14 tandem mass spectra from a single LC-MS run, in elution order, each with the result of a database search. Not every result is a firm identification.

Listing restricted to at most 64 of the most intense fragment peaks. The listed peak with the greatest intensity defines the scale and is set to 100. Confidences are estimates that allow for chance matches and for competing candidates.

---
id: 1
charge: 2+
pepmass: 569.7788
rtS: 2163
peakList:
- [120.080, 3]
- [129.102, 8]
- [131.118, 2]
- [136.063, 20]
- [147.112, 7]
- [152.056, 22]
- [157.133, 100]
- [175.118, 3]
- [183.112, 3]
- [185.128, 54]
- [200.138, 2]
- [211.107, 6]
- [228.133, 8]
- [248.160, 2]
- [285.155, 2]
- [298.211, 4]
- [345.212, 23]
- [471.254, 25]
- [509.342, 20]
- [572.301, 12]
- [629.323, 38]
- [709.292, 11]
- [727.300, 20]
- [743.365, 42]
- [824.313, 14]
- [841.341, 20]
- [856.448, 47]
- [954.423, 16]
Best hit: AILNGTGS(+79.97)PTK
How sure: near certain
Monoisotopic mass: 1137.5431 Da
Ion assignments:
129.102	y(1)-H2O+
147.112	y(1)+
157.133	a(2)+
185.128	b(2)+
200.138	LN-CO internal
228.133	LN internal
248.160	y(2)+
285.155	LNG internal
298.211	b(3)+
345.212	y(3)+
471.254	y(5)-H3PO4+
572.301	y(6)-H3PO4+
629.323	y(7)-H3PO4+
709.292	y(7)-H2O+
727.300	y(7)+
743.365	y(8)-H3PO4+
824.313	y(8)-NH3+
841.341	y(8)+
856.448	y(9)-H3PO4+
954.423	y(9)+

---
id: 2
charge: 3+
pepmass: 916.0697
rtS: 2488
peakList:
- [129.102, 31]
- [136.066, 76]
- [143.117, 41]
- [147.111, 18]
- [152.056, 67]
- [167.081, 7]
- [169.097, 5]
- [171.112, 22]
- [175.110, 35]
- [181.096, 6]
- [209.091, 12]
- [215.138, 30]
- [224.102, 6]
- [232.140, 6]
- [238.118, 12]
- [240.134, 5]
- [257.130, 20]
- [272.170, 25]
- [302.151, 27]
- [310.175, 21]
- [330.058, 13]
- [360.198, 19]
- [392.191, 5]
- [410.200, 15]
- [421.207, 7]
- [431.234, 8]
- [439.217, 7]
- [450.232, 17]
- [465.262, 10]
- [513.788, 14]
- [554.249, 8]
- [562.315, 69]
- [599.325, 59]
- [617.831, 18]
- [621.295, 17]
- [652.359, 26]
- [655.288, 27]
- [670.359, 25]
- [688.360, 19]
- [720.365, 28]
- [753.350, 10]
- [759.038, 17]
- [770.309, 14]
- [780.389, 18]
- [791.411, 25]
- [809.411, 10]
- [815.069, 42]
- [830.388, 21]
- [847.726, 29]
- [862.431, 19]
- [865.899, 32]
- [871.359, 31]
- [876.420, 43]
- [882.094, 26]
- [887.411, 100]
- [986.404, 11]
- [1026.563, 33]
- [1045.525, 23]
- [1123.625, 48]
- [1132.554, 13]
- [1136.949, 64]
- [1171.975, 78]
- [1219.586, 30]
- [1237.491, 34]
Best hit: SAAGSPPAVAAAGS(+79.97)GN(+0.98)GAGGGGGVGC(+57.02)APAAGAGR
How sure: toss-up
Ion assignments:
232.140	y(2)+
240.134	APA internal
360.198	y(4)+
431.234	y(5)+
599.325	y(7)+
621.295	b(8)-H2O+
670.359	y(8)+
720.365	b(9)-H2O+
809.411	b(10)+
830.388	y(9)+
862.431	b(11)-H2O+
887.411	y(10)+

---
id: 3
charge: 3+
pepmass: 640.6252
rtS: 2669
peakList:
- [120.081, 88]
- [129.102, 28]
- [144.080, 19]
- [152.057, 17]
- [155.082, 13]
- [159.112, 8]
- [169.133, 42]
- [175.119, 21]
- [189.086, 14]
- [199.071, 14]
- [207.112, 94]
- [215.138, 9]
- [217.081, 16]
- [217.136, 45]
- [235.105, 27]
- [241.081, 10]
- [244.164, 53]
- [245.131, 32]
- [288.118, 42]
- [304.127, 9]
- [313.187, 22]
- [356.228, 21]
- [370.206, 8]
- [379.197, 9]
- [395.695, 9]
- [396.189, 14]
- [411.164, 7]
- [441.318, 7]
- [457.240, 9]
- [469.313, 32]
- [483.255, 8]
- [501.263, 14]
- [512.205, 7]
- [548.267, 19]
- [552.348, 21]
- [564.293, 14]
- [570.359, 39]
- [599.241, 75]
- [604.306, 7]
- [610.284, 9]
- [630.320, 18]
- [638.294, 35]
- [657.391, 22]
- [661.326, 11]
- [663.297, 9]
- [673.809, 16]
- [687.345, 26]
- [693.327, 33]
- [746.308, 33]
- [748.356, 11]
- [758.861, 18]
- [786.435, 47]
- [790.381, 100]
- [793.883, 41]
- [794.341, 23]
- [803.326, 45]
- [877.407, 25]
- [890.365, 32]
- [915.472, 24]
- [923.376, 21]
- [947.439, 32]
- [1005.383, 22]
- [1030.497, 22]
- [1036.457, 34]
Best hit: KGGLLTSEEDSGFSTS(+79.97)PK
How sure: near certain
Monoisotopic mass: 1918.8561 Da
Ion assignments:
120.081	imm(F)
129.102	y(1)-H2O+
189.086	TS internal
199.071	SE-H2O internal
207.112	FS-CO internal
215.138	LT internal
217.081	SE internal
235.105	FS internal
244.164	y(2)+
313.187	y(3)-H3PO4+
356.228	b(4)+
411.164	y(3)+
441.318	a(5)+
469.313	b(5)+
501.263	y(5)-H3PO4+
512.205	y(4)+
552.348	b(6)-H2O+
570.359	b(6)+
599.241	y(5)+
657.391	b(7)+
661.326	b(13)++
746.308	y(6)+
786.435	b(8)+
790.381	y(15)-H3PO4++
803.326	y(7)+
890.365	y(8)+
915.472	b(9)+
1005.383	y(9)+
1030.497	b(10)+
1036.457	y(10)-H3PO4+

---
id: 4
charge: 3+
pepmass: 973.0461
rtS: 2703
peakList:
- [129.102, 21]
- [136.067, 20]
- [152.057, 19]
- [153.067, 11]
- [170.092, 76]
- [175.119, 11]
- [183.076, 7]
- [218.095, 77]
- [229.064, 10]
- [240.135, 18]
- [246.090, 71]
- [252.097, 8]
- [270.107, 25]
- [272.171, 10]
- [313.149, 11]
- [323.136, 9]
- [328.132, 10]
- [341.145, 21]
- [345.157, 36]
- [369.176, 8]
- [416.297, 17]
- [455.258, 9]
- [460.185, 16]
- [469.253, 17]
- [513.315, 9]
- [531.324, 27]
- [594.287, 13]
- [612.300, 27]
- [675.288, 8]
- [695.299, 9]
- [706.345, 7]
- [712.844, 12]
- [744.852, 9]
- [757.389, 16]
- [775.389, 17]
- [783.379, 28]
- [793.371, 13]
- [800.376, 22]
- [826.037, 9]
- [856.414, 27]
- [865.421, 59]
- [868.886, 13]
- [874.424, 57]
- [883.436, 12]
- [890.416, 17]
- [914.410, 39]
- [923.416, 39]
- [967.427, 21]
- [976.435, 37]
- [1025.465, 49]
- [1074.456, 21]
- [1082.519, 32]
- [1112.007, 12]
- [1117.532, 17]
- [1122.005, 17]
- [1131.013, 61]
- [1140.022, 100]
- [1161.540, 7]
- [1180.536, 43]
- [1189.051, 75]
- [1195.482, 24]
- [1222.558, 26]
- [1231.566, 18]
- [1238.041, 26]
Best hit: NMVDLVNTHHLHS(+79.97)S(+79.97)S(+79.97)DDEDDRLK
How sure: likely
Ion assignments:
129.102	y(1)-H2O+
218.095	a(2)+
229.064	b(2)-NH3+
246.090	b(2)+
328.132	b(3)-NH3+
345.157	b(3)+
416.297	y(3)+
460.185	b(4)+
513.315	y(4)-H2O+
531.324	y(4)+
706.345	b(12)++
775.389	y(6)+
890.416	y(7)+
1074.456	y(9)-H3PO4+
1161.540	b(10)+

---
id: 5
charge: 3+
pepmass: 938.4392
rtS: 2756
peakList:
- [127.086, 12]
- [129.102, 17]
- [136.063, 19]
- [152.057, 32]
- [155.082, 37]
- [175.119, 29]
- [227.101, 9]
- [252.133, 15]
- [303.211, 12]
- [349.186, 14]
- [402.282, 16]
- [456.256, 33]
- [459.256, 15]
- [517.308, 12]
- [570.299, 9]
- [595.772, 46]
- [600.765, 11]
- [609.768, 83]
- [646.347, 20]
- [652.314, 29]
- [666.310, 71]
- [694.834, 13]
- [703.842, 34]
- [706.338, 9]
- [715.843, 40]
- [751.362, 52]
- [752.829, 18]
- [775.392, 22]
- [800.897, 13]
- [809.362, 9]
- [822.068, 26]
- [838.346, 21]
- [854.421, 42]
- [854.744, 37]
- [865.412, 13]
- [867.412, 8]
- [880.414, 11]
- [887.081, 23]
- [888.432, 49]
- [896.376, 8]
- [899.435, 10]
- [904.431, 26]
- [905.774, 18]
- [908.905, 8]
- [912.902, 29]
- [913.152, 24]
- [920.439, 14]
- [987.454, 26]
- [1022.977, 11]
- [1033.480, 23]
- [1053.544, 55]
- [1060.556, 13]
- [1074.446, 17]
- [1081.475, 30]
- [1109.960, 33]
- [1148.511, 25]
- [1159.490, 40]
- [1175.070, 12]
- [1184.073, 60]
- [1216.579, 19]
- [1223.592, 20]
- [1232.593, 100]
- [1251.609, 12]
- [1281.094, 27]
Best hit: PGPPPSTSSPHLTAHS(+79.97)EPSLWNPPSR
How sure: likely
Alternatives: PGPPPSTSS(+79.97)PHLTAHSEPSLWNPPSR - long shot
The site of the modification is ambiguous.
Ion assignments (top candidate):
127.086	a(2)+
155.082	b(2)+
175.119	y(1)+
252.133	b(3)+
349.186	b(4)+
456.256	y(4)+
570.299	y(5)+
694.834	y(12)-H3PO4++
880.414	b(18)-H3PO4++
887.081	y(24)+++
905.774	precursor-H3PO4+++
1053.544	y(9)+
1184.073	y(22)-H3PO4++
1232.593	y(23)-H3PO4++
1251.609	y(11)-H3PO4+

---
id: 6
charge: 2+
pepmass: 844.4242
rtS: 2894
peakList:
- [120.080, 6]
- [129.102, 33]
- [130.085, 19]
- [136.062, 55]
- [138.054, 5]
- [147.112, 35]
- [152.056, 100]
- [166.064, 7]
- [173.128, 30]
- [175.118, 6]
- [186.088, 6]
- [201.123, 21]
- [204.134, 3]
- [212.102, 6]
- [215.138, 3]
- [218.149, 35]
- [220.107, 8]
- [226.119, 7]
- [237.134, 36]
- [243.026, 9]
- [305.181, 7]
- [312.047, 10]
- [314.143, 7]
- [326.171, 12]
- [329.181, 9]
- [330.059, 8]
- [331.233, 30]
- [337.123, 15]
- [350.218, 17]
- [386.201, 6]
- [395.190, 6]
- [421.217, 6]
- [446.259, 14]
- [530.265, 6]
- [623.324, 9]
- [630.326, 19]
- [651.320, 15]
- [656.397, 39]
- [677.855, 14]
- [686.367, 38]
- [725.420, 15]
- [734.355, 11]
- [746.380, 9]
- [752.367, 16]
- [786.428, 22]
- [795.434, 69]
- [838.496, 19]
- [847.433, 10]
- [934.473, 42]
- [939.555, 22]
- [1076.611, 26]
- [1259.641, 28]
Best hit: SIQGQHTIS(+79.97)PLDLAK
How sure: near certain
Monoisotopic mass: 1686.8342 Da
Ion assignments:
129.102	y(1)-H2O+
130.085	y(1)-NH3+
147.112	y(1)+
173.128	a(2)+
186.088	QG internal
201.123	b(2)+
215.138	TI internal
218.149	y(2)+
314.143	QGQ internal
326.171	PLD internal
329.181	b(3)+
331.233	y(3)+
386.201	b(4)+
446.259	y(4)+
623.324	a(6)+
630.326	b(12)-H3PO4++
651.320	b(6)+
656.397	y(6)+
725.420	y(7)-H3PO4+
734.355	b(7)-H2O+
752.367	b(7)+
795.434	precursor-H3PO4++
838.496	y(8)-H3PO4+
847.433	b(8)-H2O+
934.473	b(9)-H3PO4+
939.555	y(9)-H3PO4+
1076.611	y(10)-H3PO4+
1259.641	b(12)-H3PO4+

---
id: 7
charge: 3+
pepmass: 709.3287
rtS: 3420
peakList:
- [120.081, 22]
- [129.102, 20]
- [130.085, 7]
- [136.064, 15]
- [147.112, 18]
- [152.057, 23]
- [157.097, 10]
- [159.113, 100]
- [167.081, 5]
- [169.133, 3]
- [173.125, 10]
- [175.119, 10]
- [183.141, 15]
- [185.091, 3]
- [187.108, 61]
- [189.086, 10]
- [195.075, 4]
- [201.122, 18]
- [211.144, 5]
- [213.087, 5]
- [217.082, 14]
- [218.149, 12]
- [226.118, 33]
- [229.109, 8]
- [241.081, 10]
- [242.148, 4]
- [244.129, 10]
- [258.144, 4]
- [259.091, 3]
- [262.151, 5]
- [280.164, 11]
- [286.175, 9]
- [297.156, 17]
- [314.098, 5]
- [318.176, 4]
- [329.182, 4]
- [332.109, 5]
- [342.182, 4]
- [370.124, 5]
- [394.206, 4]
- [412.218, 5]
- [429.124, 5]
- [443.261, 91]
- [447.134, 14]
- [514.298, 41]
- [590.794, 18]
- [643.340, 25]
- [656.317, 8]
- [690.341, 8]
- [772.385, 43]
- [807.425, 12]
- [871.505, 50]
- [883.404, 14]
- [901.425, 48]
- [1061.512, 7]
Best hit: SVVGSLSSMS(+79.97)PLEEEAPQAK
How sure: near certain
Monoisotopic mass: 2124.9650 Da
Ion assignments:
129.102	y(1)-H2O+
130.085	y(1)-NH3+
147.112	y(1)+
157.097	VG internal
159.113	a(2)+
187.108	b(2)+
201.122	y(2)-NH3+
211.144	PL internal
218.149	y(2)+
226.118	PQ internal
241.081	EE-H2O internal
244.129	VGS internal
258.144	GSL internal
259.091	EE internal
286.175	b(3)+
297.156	APQ internal
329.182	y(3)-NH3+
412.218	b(5)-H2O+
443.261	y(4)+
514.298	y(5)+
590.794	y(11)-H3PO4++
643.340	y(6)+
656.317	y(12)-H3PO4++
772.385	y(7)+
901.425	y(8)+

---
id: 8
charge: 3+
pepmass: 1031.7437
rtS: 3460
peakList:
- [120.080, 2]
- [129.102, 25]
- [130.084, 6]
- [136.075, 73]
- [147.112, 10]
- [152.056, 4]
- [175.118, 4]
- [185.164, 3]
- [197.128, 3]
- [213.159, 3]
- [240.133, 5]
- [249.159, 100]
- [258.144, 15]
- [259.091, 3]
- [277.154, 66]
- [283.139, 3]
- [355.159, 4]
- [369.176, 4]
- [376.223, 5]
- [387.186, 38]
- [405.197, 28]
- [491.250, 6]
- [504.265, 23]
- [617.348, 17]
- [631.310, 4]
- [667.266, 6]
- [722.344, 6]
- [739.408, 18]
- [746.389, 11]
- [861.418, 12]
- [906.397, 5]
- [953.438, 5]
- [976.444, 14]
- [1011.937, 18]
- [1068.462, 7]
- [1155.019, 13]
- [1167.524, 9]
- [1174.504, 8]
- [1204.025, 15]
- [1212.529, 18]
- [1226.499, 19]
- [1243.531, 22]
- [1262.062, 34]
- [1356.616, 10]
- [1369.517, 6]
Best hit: YLVDGT(+79.97)KPNAGSEEIS(+79.97)S(+79.97)EDDELVEEK
How sure: toss-up
Alternatives: YLVDGTKPNAGS(+79.97)EEIS(+79.97)S(+79.97)EDDELVEEK - toss-up
The site of the modification is ambiguous.
Ion assignments (top candidate):
129.102	y(1)-H2O+
130.084	y(1)-NH3+
136.075	imm(Y)
147.112	y(1)+
185.164	LV-CO internal
213.159	LV internal
249.159	a(2)+
258.144	y(2)-H2O+
259.091	EE internal
277.154	b(2)+
283.139	PNA internal
376.223	b(3)+
387.186	y(3)-H2O+
405.197	y(3)+
491.250	b(4)+
504.265	y(4)+
617.348	y(5)+
631.310	b(6)-H3PO4+
722.344	b(14)-H3PO4++
746.389	y(6)+
861.418	y(7)+
976.444	y(8)+
1174.504	y(10)-H3PO4+

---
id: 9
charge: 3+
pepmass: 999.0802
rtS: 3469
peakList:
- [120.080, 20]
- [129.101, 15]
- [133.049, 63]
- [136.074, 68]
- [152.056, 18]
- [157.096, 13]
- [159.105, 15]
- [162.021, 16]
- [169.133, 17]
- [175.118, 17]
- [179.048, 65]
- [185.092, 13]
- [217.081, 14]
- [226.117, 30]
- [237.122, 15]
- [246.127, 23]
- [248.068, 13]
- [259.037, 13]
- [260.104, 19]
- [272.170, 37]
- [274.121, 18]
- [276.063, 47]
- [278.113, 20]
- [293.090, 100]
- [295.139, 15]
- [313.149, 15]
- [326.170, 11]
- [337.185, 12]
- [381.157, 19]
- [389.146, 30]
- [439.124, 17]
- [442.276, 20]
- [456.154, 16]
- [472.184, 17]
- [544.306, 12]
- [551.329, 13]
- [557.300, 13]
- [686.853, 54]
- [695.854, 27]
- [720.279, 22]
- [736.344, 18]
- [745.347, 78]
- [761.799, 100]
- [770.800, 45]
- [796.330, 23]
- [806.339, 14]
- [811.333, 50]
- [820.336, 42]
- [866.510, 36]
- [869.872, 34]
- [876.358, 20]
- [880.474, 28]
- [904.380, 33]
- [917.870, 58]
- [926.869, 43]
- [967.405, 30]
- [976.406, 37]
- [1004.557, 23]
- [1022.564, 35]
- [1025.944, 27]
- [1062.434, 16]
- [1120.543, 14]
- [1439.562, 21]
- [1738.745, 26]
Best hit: SPQPPVEEEDEHFDDTVVC(+57.02)LDTYNC(+57.02)
How sure: very likely
Monoisotopic mass: 2994.2171 Da
Ion assignments:
120.080	imm(F)
136.074	imm(Y)
157.096	a(2)+
179.048	y(1)+
185.092	b(2)+
276.063	y(2)-NH3+
293.090	y(2)+
295.139	b(3)-H2O+
313.149	b(3)+
326.170	PVE internal
389.146	C(+57.02)LD internal
439.124	y(3)-NH3+
456.154	y(3)+
876.358	b(15)++
917.870	b(16)-H2O++
926.869	b(16)++
967.405	b(17)-H2O++
976.406	b(17)++
1025.944	b(18)++

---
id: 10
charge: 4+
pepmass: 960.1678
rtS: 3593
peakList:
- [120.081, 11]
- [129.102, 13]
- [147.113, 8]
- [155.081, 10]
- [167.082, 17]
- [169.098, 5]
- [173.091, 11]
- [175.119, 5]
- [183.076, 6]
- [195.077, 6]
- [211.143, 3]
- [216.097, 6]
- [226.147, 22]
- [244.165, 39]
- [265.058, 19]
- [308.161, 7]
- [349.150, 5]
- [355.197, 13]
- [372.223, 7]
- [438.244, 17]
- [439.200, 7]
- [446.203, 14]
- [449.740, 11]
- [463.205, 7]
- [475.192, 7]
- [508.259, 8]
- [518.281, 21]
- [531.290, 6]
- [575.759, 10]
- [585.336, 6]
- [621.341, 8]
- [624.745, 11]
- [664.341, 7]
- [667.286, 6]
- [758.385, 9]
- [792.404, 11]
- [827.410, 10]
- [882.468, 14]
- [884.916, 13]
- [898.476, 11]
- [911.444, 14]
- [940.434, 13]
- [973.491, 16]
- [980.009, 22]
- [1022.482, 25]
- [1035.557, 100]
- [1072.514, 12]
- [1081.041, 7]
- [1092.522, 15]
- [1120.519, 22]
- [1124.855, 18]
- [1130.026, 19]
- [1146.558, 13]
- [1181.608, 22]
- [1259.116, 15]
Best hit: EAPS(+79.97)PLMIHS(+79.97)PQMSQFQSLTHQS(+79.97)PPQQNVQPK
How sure: likely
Alternatives: EAPS(+79.97)PLMIHS(+79.97)PQMSQFQSLT(+79.97)HQSPPQQNVQPK - long shot; EAPS(+79.97)PLMIHS(+79.97)PQMSQFQS(+79.97)LTHQSPPQQNVQPK - long shot
The site of the modification is ambiguous.
Ion assignments (top candidate):
120.081	imm(F)
129.102	y(1)-H2O+
147.113	y(1)+
169.098	AP internal
173.091	a(2)+
183.076	b(2)-H2O+
211.143	PL internal
216.097	SQ internal
244.165	y(2)+
265.058	PS(+79.97) internal
355.197	y(3)-NH3+
372.223	y(3)+
475.192	PS(+79.97)PL internal
518.281	y(9)++
585.336	y(5)+
664.341	PPQQNV internal
884.916	y(15)++
940.434	y(16)-NH3++
973.491	y(17)-H3PO4++
1022.482	y(17)++
1035.557	y(9)+
1081.041	y(19)-H3PO4++
1130.026	y(19)++
1146.558	y(20)-H3PO4++
1259.116	y(22)-H3PO4++

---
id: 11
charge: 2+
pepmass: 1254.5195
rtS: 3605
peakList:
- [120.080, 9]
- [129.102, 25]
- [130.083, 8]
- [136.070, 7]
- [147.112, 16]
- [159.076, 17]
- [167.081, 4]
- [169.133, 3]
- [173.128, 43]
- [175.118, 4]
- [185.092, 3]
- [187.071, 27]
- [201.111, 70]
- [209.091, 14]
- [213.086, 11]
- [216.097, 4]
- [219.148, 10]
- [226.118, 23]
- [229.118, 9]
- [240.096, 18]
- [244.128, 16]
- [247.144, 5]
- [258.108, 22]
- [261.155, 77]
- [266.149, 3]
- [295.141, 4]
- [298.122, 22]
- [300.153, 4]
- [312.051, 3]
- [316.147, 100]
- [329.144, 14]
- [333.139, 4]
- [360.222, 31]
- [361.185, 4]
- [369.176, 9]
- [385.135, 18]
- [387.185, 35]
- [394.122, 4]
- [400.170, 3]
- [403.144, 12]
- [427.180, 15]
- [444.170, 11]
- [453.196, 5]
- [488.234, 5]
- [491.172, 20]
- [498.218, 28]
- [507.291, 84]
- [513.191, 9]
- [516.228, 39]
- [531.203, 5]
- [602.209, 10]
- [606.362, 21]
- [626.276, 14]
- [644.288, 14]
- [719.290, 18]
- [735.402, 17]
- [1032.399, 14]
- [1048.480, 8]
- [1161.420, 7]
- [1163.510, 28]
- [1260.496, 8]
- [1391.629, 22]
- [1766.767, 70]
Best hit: SLDAEQPDYDLDS(+79.97)EDEVFVNK
How sure: near certain
Monoisotopic mass: 2507.0265 Da
Ion assignments:
120.080	imm(F)
129.102	y(1)-H2O+
147.112	y(1)+
159.076	DA-CO internal
173.128	a(2)+
185.092	PD-CO internal
187.071	DA internal
213.086	PD internal
219.148	VF-CO internal
226.118	QP internal
229.118	LD internal
240.096	EQ-H2O internal
244.128	y(2)-NH3+
247.144	VF internal
258.108	EQ internal
261.155	y(2)+
300.153	LDA internal
316.147	b(3)+
329.144	AEQ internal
360.222	y(3)+
361.185	FVN internal
369.176	b(4)-H2O+
387.185	b(4)+
394.122	DYD internal
444.170	DAEQ internal
488.234	a(5)+
491.172	PDYD internal
498.218	b(5)-H2O+
507.291	y(4)+
516.228	b(5)+
606.362	y(5)+
626.276	b(6)-H2O+
644.288	b(6)+
719.290	PDYDLD internal
735.402	y(6)+
1048.480	y(9)-H3PO4+
1163.510	y(10)-H3PO4+
1391.629	y(12)-H3PO4+
1766.767	y(15)-H3PO4+

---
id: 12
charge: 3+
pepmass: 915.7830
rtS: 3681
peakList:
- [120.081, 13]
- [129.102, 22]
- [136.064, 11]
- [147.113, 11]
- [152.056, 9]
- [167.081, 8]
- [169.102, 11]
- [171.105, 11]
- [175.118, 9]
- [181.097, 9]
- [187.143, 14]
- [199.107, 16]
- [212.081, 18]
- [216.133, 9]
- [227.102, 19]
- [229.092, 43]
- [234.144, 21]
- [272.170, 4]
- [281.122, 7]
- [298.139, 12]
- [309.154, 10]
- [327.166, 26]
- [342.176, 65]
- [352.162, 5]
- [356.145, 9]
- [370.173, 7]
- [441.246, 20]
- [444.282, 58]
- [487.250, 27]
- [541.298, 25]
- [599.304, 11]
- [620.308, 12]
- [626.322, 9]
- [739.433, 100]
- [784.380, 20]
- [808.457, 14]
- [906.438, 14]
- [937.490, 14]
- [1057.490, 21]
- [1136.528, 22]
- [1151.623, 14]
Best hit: NNLVNASDTGAPTQLLTES(+79.97)PPTPLSK
How sure: near certain
Monoisotopic mass: 2744.3270 Da
Ion assignments:
129.102	y(1)-H2O+
147.113	y(1)+
181.097	PT-H2O internal
199.107	PT internal
216.133	y(2)-H2O+
229.092	b(2)+
234.144	y(2)+
309.154	PTQ-H2O internal
327.166	PTQ internal
342.176	b(3)+
441.246	b(4)+
444.282	y(4)+
626.322	b(6)+
739.433	y(7)+
808.457	y(8)-H3PO4+
906.438	y(8)+
937.490	y(9)-H3PO4+
1057.490	b(11)+
1136.528	y(10)+
1151.623	y(11)-H3PO4+

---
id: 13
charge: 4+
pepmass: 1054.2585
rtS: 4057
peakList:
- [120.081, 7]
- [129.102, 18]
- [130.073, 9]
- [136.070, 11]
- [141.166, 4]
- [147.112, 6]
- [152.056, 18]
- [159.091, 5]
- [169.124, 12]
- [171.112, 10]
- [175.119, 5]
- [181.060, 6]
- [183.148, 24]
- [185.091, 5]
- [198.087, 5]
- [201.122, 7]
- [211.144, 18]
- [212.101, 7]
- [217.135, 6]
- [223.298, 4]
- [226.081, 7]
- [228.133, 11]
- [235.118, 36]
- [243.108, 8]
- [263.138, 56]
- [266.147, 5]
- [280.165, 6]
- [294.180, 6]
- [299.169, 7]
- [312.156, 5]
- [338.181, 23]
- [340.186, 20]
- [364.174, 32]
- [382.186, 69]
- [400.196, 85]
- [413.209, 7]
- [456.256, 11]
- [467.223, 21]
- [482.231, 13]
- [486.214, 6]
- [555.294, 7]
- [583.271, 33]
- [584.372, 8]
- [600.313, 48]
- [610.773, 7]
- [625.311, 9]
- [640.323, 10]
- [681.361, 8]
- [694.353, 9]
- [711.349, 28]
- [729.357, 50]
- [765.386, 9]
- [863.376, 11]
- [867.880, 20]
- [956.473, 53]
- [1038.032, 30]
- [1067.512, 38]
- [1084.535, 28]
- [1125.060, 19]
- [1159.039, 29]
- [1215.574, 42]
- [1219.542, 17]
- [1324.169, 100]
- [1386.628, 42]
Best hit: VAQNS(+79.97)PSVENIQTSQAEQAKPLQEDILMQNIETVHPF
How sure: likely
Alternatives: VAQNSPS(+79.97)VENIQTSQAEQAKPLQEDILMQNIETVHPF - long shot
The site of the modification is ambiguous.
Ion assignments (top candidate):
120.081	imm(F)
171.112	b(2)+
263.138	y(2)+
299.169	b(3)+
338.181	TVH internal
382.186	y(3)-H2O+
400.196	y(3)+
413.209	b(4)+
467.223	ETVH internal
482.231	b(5)-H3PO4+
486.214	LQED internal
583.271	PLQED internal
600.313	y(5)+
640.323	PSVENI internal
711.349	y(6)-H2O+
729.357	y(6)+
765.386	b(8)-H3PO4+
863.376	b(8)+
956.473	y(8)+
1067.512	y(9)-NH3+
1084.535	y(9)+
1215.574	y(10)+
1219.542	b(11)+

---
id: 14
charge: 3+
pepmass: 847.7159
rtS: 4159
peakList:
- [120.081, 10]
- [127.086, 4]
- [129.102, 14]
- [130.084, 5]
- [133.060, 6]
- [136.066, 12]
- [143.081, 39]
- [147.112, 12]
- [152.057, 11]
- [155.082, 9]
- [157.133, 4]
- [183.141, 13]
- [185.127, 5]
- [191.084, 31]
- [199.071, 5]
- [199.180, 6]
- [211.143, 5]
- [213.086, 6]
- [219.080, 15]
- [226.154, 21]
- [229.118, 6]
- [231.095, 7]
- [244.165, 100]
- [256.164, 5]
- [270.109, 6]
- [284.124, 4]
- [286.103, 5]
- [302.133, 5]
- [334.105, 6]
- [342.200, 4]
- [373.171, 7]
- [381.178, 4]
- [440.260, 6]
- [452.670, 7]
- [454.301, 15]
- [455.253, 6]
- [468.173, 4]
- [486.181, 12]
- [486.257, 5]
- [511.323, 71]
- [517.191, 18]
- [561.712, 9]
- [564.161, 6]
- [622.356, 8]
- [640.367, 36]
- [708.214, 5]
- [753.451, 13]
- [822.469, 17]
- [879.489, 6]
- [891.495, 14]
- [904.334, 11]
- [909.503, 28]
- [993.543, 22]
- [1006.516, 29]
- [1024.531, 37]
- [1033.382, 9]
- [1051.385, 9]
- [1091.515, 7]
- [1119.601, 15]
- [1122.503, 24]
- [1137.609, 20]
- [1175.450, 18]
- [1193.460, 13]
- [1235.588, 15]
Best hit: SMDDDSGLTEAALLDSS(+79.97)LEGPLPK
How sure: likely
Alternatives: SMDDDSGLTEAALLDS(+79.97)SLEGPLPK - long shot
The site of the modification is ambiguous.
Ion assignments (top candidate):
127.086	GP-CO internal
129.102	y(1)-H2O+
130.084	y(1)-NH3+
143.081	AA internal
147.112	y(1)+
155.082	GP internal
157.133	AL-CO internal
185.127	AL internal
191.084	a(2)+
211.143	PL internal
213.086	TE-H2O internal
219.080	b(2)+
226.154	y(2)-H2O+
229.118	LD internal
231.095	TE internal
244.165	y(2)+
256.164	y(5)++
284.124	EGP internal
302.133	TEA internal
334.105	b(3)+
342.200	LLD internal
373.171	DSGL internal
454.301	y(4)+
455.253	y(9)-H3PO4++
511.323	y(5)+
564.161	b(5)+
622.356	y(6)-H2O+
640.367	y(6)+
708.214	b(7)+
753.451	y(7)+
822.469	y(8)-H3PO4+
904.334	b(9)-H2O+
909.503	y(9)-H3PO4+
1024.531	y(10)-H3PO4+
1033.382	b(10)-H2O+
1051.385	b(10)+
1122.503	y(10)+
1137.609	y(11)-H3PO4+
1175.450	b(12)-H2O+
1193.460	b(12)+
1235.588	y(11)+

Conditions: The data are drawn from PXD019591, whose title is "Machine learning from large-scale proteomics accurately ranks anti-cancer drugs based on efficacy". The sample is from Homo sapiens. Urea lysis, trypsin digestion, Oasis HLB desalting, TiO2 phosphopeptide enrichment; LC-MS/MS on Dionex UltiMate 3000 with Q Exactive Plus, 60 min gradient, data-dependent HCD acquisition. Sample details: material: cancer cell line. Digestion of the proteins employed trypsin. Instrument of acquisition: Q Exactive Plus.